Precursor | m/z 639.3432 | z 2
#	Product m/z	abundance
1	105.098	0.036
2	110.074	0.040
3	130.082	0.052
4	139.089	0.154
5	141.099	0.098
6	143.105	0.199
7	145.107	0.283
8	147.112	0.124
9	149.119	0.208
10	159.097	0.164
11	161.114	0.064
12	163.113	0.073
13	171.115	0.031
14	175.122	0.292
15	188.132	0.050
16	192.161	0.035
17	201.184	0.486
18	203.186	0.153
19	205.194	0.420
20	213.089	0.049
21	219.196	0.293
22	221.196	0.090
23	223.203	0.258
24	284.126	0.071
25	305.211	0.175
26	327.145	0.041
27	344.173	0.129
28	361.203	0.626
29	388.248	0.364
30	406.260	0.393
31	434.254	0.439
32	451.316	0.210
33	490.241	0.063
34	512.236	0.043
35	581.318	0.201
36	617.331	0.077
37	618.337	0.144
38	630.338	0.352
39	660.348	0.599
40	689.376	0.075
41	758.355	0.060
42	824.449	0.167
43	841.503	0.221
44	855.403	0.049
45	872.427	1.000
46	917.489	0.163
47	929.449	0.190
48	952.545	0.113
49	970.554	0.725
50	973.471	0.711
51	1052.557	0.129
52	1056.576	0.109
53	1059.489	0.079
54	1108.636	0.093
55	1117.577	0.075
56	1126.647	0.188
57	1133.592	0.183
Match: (+304.21)-TPDAVEWR
Confidence: 99%
Explained intensity: 36%; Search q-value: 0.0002; Order taken from the database: P2-D3
Annotation: 175.122 (y1); 284.126 (int(PDA)); 305.211 (whole tag); 344.173 (y2-NH3); 361.203 (y2); 406.260 (b1); 490.241 (y3); 512.236 (int(PDAVE)); 618.337 (b3); 630.338 (p-H2O 2+); 660.348 (y5); 689.376 (b4); 758.355 (y6-NH3); 855.403 (y7-NH3); 872.427 (y7); 917.489 (b6)

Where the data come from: Species listed for the study: Lupinus albus and Lupinus mutabilis. The study asks how sugar starvation and asparagine feeding change the proteome of lupin embryonic axes, with a focus on lipid breakdown, peroxisomes and autophagy. Embryonic axes of white lupin and Andean lupin were isolated from imbibed seeds and cultured for 96 h in the dark on Heller medium with or without 60 mM sucrose, each with or without 35 mM asparagine. Proteins were compared by multiplexed iTRAQ labelling in three independent experiments. Protease for the digest: trypsin. Spectra were acquired on Q Exactive.